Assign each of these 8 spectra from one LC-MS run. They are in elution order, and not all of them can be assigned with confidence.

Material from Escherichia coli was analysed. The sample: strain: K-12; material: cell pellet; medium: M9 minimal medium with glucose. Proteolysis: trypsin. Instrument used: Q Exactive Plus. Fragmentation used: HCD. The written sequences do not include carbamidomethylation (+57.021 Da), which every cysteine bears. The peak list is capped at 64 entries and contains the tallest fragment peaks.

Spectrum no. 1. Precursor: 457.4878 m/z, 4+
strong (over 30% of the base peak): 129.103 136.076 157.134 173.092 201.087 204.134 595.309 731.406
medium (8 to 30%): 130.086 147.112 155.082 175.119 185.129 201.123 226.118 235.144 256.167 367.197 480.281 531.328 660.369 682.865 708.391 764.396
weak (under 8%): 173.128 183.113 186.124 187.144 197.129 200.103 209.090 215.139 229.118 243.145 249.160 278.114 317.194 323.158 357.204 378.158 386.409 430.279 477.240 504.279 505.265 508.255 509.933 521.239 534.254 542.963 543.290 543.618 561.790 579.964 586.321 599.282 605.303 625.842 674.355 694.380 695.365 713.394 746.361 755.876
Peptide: not identified
Some peaks fit a peptide that may have been co-isolated: AIAETLAAR, charge 2, m/z 458.27; its peaks: y1 175.119, b2 185.129, b3 256.167, y3 317.194, y4 430.279, y5 531.328, y6 660.369, y7 731.406

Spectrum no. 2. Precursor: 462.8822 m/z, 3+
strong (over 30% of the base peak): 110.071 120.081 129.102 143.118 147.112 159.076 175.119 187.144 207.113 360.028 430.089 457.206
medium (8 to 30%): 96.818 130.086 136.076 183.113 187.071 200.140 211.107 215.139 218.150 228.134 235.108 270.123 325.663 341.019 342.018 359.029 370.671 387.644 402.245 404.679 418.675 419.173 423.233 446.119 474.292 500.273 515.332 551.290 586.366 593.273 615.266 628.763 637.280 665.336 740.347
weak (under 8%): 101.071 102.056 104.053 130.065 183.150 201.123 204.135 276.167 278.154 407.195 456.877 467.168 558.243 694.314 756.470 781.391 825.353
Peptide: unknown

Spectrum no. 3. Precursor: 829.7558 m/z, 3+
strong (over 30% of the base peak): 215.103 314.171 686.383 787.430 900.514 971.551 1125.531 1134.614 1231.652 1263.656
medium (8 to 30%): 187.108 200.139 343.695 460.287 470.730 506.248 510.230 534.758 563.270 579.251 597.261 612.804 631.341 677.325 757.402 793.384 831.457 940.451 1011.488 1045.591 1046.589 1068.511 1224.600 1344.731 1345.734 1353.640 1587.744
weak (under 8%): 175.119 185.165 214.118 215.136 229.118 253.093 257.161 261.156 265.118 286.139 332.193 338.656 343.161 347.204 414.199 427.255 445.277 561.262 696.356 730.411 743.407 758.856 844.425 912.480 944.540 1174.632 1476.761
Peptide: unknown
Some peaks fit a peptide that may have been co-isolated: DVVIGETITVGELANK, charge 2, m/z 829.45; its peaks: b2 215.103, y2 261.156, b3 314.171, y3 332.193, b4 427.255, y4 445.277, y6 631.341, y7 730.411, y8 831.457, y9 944.540, y10 1045.591, y11 1174.632, y12 1231.652, y13 1344.731

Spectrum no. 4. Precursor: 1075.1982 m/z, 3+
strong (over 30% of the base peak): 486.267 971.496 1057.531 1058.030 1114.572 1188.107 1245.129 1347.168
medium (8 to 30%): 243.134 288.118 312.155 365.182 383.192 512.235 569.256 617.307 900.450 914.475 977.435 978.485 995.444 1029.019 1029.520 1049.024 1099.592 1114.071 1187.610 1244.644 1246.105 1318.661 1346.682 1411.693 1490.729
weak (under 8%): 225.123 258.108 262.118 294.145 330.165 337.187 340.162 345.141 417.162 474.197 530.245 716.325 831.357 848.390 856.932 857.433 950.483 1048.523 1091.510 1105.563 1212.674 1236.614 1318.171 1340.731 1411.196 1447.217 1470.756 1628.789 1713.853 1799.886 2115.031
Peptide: unassigned

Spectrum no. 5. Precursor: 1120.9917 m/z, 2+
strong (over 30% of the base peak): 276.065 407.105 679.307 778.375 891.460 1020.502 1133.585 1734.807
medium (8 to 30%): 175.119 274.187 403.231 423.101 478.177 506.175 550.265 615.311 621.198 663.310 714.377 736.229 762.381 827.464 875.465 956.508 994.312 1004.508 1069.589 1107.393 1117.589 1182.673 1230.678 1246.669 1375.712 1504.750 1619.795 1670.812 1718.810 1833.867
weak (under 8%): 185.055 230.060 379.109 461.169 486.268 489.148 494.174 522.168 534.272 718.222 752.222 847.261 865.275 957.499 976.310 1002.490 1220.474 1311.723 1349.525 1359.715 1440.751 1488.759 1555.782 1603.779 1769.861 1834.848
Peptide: not identified
Some peaks fit a peptide that may have been co-isolated: CDM(ox)VDDEELLELVEMEVR, charge 2, m/z 1120.49; its peaks: y1 175.119, y2 274.187, b2 276.065, y3 403.231, b3 423.101, b4 522.168, y4 534.272, y5 663.310, b6 752.222, y6 762.381, y7 875.465, y8 1004.508, y9 1117.589, y10 1230.678, y11 1359.715, y12 1488.759, y13 1603.779, y14 1718.810

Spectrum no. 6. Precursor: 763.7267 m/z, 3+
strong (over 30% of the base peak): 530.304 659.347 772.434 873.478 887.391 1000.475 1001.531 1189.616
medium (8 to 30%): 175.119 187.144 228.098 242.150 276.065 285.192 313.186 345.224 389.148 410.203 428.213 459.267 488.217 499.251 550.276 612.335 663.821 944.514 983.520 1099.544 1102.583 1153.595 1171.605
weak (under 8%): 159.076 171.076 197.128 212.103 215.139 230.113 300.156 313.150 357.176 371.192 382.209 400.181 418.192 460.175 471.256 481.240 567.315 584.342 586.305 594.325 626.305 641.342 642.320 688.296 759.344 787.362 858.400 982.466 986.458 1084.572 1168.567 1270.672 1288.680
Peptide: not identified

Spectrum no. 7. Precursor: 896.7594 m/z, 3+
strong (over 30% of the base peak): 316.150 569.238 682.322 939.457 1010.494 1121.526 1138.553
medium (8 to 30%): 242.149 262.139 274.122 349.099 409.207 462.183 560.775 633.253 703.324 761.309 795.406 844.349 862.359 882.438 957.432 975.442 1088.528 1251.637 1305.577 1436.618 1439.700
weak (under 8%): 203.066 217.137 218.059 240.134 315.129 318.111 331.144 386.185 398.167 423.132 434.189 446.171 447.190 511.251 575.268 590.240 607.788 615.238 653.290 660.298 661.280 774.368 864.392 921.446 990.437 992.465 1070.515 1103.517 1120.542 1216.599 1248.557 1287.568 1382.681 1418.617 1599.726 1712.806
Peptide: unassigned

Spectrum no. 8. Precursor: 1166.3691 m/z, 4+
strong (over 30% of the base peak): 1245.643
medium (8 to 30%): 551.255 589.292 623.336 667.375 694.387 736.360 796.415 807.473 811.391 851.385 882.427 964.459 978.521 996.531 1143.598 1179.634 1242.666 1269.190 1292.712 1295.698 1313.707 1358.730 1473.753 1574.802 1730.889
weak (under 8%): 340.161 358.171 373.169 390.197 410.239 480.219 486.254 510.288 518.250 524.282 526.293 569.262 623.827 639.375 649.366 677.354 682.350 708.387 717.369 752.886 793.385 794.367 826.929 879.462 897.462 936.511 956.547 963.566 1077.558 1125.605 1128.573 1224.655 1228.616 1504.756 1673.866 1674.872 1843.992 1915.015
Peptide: unknown